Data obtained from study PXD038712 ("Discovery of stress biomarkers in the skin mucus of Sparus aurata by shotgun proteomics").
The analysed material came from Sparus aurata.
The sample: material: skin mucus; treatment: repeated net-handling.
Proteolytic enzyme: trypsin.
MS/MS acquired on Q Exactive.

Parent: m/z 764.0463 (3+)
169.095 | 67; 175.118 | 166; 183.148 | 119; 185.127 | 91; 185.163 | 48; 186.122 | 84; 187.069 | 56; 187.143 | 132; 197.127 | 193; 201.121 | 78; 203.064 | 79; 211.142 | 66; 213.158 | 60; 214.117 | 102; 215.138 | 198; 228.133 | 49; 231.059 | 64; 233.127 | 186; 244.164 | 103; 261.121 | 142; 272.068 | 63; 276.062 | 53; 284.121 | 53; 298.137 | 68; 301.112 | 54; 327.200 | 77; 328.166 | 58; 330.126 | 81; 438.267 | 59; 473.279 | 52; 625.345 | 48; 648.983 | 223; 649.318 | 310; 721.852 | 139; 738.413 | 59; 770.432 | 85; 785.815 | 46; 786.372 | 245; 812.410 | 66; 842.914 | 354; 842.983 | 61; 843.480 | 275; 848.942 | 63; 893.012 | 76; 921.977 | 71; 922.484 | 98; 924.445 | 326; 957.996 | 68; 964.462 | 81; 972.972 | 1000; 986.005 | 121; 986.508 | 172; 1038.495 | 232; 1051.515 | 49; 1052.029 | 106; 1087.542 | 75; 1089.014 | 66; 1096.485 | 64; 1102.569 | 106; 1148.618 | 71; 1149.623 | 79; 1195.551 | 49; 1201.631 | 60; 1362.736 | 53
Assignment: LTMPYLEQC[Carbamidomethyl]SVRPQFHQR (confident, 99%)
PTMs: carbamidomethylation on C9; Explained intensity: 53%; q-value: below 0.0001; Protein match: Prolyl endopeptidase (LOC115579481, A0A671VTG7); Location: 99-116; Organism: Sparus aurata; Observed mass: 2289.117 Da; Order not fixed by the main ion series: Q8-R12, P13-Q17
Assigned peaks:
169.095 | 67 unassigned; 175.118 | 166 y1; 183.148 | 119 unassigned; 185.127 | 91 unassigned; 185.163 | 48 unassigned; 186.122 | 84 unassigned; 187.069 | 56 unassigned; 187.143 | 132 a2; 197.127 | 193 b2-H2O; 201.121 | 78 unassigned; 203.064 | 79 unassigned; 211.142 | 66 unassigned; 213.158 | 60 unassigned; 214.117 | 102 unassigned; 215.138 | 198 b2; 228.133 | 49 unassigned; 231.059 | 64 unassigned; 233.127 | 186 internal PY-CO; 244.164 | 103 unassigned; 261.121 | 142 internal PY; 272.068 | 63 unassigned; 276.062 | 53 unassigned; 284.121 | 53 unassigned; 298.137 | 68 unassigned; 301.112 | 54 unassigned; 327.200 | 77 unassigned; 328.166 | 58 b3-H2O; 330.126 | 81 unassigned; 438.267 | 59 unassigned; 473.279 | 52 unassigned; 625.345 | 48 unassigned; 648.983 | 223 y15³⁺; 649.318 | 310 y15³⁺ M+1; 721.852 | 139 y11²⁺; 738.413 | 59 unassigned; 770.432 | 85 unassigned; 785.815 | 46 unassigned; 786.372 | 245 y12²⁺; 812.410 | 66 y6; 842.914 | 354 y13²⁺; 842.983 | 61 unassigned; 843.480 | 275 unassigned; 848.942 | 63 unassigned; 893.012 | 76 unassigned; 921.977 | 71 unassigned; 922.484 | 98 unassigned; 924.445 | 326 y14²⁺; 957.996 | 68 unassigned; 964.462 | 81 y15-NH3²⁺; 972.972 | 1000 y15²⁺; 986.005 | 121 unassigned; 986.508 | 172 unassigned; 1038.495 | 232 y16²⁺; 1051.515 | 49 unassigned; 1052.029 | 106 unassigned; 1087.542 | 75 unassigned; 1089.014 | 66 y17²⁺; 1096.485 | 64 unassigned; 1102.569 | 106 unassigned; 1148.618 | 71 unassigned; 1149.623 | 79 unassigned; 1195.551 | 49 unassigned; 1201.631 | 60 unassigned; 1362.736 | 53 unassigned